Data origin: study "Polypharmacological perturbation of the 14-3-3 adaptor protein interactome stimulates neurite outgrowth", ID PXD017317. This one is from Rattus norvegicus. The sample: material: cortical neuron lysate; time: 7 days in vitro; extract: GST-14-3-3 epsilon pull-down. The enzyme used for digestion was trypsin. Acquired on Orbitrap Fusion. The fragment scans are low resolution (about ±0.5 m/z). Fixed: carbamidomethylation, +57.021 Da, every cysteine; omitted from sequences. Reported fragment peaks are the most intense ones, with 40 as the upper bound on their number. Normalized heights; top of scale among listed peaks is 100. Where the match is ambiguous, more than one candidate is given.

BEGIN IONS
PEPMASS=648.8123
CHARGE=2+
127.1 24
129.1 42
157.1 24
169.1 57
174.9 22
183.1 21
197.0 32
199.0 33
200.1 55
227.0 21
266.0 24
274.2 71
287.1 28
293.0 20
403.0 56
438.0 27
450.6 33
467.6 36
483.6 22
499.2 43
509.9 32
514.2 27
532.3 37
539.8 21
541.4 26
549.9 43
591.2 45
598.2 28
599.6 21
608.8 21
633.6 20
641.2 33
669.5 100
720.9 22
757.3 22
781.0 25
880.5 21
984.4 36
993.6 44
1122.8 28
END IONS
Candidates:
  SSEPVQHEEVR	99%
Monoisotopic mass: 1295.6106 Da
Precursor error: -0.4 ppm
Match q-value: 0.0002
Observed mass: 1295.610 Da
Residues whose order the peaks leave open: S1-E3, P4-Q6, V10-R11
Peak labels:
| m/z | ion |
|---|---|
| 274.2 | y2 |
| 403.0 | y3 |
| 532.3 | y4 |
| 669.5 | y5 |
| 993.6 | y8 |
| 514.2 | y4-H2O |
| 157.1 | b2-H2O or y1-H2O |
| 174.9 | b2 or y1 |
| 1122.8 | y9 or b10 |